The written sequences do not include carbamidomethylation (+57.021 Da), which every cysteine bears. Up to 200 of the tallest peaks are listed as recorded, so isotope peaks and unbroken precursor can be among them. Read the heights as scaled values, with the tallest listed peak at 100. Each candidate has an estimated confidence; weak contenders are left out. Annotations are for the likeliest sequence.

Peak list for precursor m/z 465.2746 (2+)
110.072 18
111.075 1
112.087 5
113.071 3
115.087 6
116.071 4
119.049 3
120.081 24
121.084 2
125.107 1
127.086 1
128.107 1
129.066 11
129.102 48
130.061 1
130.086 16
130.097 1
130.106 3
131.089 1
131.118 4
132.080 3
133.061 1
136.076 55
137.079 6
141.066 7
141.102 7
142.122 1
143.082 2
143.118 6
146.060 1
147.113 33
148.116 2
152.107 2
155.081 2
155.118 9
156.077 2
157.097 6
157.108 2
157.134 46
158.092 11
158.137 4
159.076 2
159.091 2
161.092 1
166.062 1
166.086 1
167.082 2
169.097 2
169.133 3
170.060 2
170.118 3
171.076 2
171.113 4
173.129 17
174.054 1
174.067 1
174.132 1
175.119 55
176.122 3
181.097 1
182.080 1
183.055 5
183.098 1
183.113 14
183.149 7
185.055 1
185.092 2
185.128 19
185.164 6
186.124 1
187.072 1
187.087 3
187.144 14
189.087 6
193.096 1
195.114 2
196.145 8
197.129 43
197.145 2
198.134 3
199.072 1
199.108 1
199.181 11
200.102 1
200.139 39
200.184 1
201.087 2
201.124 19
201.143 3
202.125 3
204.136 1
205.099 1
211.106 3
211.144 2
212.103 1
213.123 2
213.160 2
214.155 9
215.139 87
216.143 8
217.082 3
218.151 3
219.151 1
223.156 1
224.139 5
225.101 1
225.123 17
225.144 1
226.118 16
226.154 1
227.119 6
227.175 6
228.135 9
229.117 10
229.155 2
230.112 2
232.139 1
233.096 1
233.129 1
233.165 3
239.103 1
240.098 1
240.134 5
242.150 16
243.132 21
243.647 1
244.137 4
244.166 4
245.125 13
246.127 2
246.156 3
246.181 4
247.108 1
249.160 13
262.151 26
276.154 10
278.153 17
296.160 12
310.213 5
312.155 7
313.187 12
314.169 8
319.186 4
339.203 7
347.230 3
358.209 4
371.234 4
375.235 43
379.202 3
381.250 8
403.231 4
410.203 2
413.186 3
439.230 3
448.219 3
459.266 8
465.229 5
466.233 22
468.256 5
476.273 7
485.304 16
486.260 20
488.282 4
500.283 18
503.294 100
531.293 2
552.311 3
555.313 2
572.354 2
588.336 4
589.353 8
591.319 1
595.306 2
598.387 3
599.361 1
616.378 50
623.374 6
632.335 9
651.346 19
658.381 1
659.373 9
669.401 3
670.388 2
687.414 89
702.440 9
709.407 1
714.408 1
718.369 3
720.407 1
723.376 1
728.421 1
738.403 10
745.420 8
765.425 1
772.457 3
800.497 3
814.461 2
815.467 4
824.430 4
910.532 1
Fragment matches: 175.119 y1 | 262.151 y2 | 375.235 y3 | 503.294 y4 | 616.378 y5 | 687.414 y6 | 800.497 y7 | 243.132 b2 | 314.169 b3 | 555.313 b5 | 157.108 y1-H2O | 158.092 y1-NH3 | 245.125 y2-NH3 | 358.209 y3-NH3 | 669.401 y6-H2O | 670.388 y6-NH3 | 225.123 b2-H2O | 296.160 b3-H2O | 738.403 b7-NH3 | 215.139 a2 | 313.187 int. AIQ | 112.087 immonium R-NH3 | 176.122 y1 iso1 | 216.143 a2 iso1 | 244.137 b2 iso1 | 246.127 y2-NH3 iso1
Putative IDs: {"ELAIQISR": "99%"}
Mods: none | Formula: C40H72N12O13 | Monoisotopic mass: 928.5342 Da | Mass error: +0.5 ppm | Share of listed intensity explained: 36% | Backbone bonds with an ion: 7 of 7 | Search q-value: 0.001 | Neutral mass: 928.535 Da

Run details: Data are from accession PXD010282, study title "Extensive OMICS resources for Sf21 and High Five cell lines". Organisms in this study: Spodoptera frugiperda and Trichoplusia ni. Sample conditions: strain: Sf21; material: cells; extract: tryptic peptides, high pH reversed-phase prefractionated; method: MaxQuant Andromeda peak list, HCD FTMS. enzyme=trypsin. Note that fragments of known charge are reported as if singly charged.